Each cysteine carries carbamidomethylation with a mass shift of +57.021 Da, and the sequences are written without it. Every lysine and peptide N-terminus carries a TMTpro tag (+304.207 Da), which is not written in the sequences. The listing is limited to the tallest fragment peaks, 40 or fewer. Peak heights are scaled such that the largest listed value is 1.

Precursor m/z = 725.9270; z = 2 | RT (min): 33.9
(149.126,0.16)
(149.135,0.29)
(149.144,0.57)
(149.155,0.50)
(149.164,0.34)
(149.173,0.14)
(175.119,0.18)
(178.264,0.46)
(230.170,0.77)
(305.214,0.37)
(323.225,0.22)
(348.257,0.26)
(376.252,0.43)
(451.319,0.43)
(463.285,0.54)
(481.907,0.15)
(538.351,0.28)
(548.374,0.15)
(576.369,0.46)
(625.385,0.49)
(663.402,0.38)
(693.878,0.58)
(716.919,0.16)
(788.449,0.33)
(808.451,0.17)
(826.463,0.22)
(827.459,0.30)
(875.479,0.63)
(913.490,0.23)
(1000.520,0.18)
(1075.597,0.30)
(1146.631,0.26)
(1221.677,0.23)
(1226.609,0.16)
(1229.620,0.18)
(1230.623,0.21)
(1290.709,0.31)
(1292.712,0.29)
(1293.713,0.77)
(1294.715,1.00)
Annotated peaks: y1 +K = 451.319, y2 +S = 538.351, y3 +S = 625.385, y4 +Y = 788.449, y5 +S = 875.479, y7 +SI = 1075.597, b1 +A = 376.252, b2 +S = 463.285, b3 +I = 576.369, b4 +S = 663.402, b5 +Y = 826.463, b6 +S = 913.490, b7 +S = 1000.520, b5-H2O = 808.451, a1 = 348.257, a3 = 548.374, parent-H2O 2+ = 716.919, whole tag = 305.214
Best hit: ASISYSSK, probability 99%
Modifications: only the fixed ones | Precursor mass error: +4.8 ppm | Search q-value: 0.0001 | Protein's organism: Mus musculus | Order taken from the database: none

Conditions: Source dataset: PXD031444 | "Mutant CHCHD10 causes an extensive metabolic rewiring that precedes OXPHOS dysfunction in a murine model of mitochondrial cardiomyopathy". Source organism: Mus musculus. The proteins had been digested by trypsin. Tandem mass spectra were obtained on Orbitrap Fusion Lumos by means of HCD fragmentation.